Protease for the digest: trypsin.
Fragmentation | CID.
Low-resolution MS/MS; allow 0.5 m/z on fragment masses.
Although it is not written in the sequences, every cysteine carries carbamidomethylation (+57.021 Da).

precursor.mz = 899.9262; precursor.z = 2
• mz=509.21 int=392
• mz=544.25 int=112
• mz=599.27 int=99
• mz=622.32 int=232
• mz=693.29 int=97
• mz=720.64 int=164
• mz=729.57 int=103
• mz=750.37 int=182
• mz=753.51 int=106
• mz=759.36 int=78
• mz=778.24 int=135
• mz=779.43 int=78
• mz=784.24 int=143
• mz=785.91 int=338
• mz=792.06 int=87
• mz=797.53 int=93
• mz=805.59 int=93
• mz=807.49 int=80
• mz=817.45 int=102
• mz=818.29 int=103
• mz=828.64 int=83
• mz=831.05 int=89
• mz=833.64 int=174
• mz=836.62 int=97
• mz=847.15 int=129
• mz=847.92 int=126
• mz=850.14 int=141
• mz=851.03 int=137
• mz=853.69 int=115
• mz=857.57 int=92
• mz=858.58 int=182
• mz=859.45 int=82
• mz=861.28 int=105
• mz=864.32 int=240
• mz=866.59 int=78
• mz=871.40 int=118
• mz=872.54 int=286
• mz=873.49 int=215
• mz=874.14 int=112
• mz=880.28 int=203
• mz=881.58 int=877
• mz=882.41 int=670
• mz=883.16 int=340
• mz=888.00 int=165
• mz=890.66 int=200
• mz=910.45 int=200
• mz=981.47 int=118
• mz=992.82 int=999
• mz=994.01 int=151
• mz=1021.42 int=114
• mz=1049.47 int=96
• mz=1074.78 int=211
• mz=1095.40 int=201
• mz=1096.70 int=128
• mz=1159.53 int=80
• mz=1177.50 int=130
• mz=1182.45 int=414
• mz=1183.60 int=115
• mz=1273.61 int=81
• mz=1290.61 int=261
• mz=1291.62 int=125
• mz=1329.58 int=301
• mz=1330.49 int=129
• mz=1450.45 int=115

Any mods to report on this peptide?
No reportable modification.

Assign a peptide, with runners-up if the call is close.
EVLQFSNACGAICTTK (secure)

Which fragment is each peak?
y4 (509.21), b5-H2O (599.27), y5 (622.32), y6 (693.29), y7 (750.37), y14^2 (785.91), b7 (818.29), b8-H2O (871.40), y8 (910.45), y9 (981.47), a9 (1021.42), b9 (1049.47), y10 (1095.40), b11-H2O (1159.53), b11 (1177.50), y11 (1182.45), y11 13C (1183.60), b12-NH3 (1273.61), b12 (1290.61), b12 13C (1291.62), y12 (1329.58), y12 13C (1330.49)

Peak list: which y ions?
y4, y5, y6, y7, y8, y9, y10, y11, y12 and y14.

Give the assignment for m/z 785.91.
It is y14^2 at m/z 785.91: the last 14 residues (LQFSNACGAICTTK), charge 2+.

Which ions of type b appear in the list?
b7, b9, b11 and b12.

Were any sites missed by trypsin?
None.